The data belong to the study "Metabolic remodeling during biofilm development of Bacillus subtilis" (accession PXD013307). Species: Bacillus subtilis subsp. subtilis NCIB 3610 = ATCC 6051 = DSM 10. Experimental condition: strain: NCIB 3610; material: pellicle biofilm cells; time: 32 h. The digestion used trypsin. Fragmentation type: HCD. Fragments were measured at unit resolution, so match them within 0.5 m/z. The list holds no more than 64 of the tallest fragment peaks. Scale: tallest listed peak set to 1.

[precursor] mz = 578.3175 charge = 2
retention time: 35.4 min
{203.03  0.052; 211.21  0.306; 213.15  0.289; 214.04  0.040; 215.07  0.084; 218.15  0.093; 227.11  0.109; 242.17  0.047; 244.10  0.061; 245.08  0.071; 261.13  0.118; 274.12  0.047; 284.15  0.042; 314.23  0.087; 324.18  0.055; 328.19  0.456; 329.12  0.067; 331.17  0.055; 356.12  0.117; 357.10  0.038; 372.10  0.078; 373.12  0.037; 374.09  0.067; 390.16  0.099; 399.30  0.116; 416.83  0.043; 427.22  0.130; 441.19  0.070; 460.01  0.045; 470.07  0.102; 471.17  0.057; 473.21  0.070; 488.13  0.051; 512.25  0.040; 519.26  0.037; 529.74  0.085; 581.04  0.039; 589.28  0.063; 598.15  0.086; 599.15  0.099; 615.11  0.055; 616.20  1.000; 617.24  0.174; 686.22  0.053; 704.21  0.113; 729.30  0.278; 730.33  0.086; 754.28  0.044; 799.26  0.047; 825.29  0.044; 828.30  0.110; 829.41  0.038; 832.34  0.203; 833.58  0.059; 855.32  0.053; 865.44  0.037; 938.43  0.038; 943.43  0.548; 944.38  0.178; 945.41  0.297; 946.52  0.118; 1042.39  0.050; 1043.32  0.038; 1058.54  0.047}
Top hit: LVDVLPEENK (near certain)
Monoisotopic mass: 1154.6183 Da | Mass error: +1.9 ppm | Intensity explained: 56% | Cleavages seen: 7 of 9 | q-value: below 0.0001 | Protein's organism: Bacillus subtilis
What each peak is: b2 213.15 | y2-NH3 244.10 | y2 261.13 | b3 328.19 | y6-H2O++ 356.12 | y3-H2O 372.10 | y3 390.16 | a4 399.30 | b4 427.22 | y4 519.26 | y5-H2O 598.15 | y5-NH3 599.15 | y5 616.20 | y5 iso1 617.24 | y6 729.30 | y6 iso1 730.33 | y7 828.30 | y7 iso1 829.41 | y8 943.43 | y8 iso1 944.38